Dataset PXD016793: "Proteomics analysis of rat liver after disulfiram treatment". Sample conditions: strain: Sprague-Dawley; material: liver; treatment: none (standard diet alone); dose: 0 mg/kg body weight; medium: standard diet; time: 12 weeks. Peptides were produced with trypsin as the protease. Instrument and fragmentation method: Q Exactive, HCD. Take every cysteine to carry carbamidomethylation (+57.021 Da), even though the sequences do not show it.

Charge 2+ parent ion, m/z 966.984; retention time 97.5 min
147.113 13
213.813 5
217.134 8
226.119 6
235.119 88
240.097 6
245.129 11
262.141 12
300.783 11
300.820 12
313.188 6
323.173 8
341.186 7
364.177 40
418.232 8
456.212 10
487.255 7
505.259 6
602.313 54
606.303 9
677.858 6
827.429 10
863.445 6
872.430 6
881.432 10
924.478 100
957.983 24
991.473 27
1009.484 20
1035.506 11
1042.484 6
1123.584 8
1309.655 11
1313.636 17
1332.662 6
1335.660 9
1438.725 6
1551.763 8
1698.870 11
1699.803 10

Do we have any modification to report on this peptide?
Nope.

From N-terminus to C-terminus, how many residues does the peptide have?
It has 17 residues.

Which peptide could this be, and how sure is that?
HPFIEWAQPPQPSGVDK
Confidence: confident

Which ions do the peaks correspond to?
924.478 = y9+, 235.119 = b2+, 602.313 = y6+, 364.177 = b3-H2O+, 991.473 = b8-H2O+, 957.983 = prec-H2O++, 1009.484 = b8+, 1313.636 = b11-H2O+, 147.113 = y1+, 262.141 = y2+, 1698.870 = y15+, 245.129 = int(PF), 1035.506 = y10-NH3+, 1309.655 = y12+, 456.212 = int(PSGVD), 881.432 = b7+, 827.429 = y8+, 606.303 = b5-H2O+, 323.173 = int(QPP), 1551.763 = y14+, 1123.584 = y11+, 217.134 = int(PF-CO), 418.232 = y4+, 487.255 = y5-H2O+, 226.119 = int(QP), 505.259 = y5+

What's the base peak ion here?
The ion y9+ accounts for m/z 924.478: the last 9 residues (PPQPSGVDK), charge 1+.

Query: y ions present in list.
y1, y2, y4, y5, y6, y8, y9, y11, y12, y14 and y15.